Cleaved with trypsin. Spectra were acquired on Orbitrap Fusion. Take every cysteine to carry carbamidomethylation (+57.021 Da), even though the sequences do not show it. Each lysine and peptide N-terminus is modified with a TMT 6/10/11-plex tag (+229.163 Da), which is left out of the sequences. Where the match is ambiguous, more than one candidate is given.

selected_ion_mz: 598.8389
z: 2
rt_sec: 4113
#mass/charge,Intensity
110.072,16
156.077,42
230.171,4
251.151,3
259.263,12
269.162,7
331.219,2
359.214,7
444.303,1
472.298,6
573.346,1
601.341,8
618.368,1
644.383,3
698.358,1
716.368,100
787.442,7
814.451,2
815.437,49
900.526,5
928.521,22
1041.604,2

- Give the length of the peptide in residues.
  Number of residues: 8.

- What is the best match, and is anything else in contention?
  ELEDVLLH
Match probability: 99%
Lower-ranked matches: none found

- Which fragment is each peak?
  b4 at 716.368 | b5 at 815.437 | y1 at 156.077 | b6 at 928.521 | imm H at 110.072 | b3 at 601.341 | b1 at 359.214 | a5 at 787.442 | y2 at 269.162 | b2 at 472.298 | a6 at 900.526 | intact tag at 230.171 | y2-H2O at 251.151 | a1 at 331.219 | b7 at 1041.604 | a3 at 573.346 | a2 at 444.303 | b4-H2O at 698.358

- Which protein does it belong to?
  Uncharacterized protein YugN (yugN, O05246), residues 127 to 134.

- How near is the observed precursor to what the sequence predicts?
  theoretical_mz=598.8398; error=-1.6 ppm.

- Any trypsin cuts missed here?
  Missed sites: 0.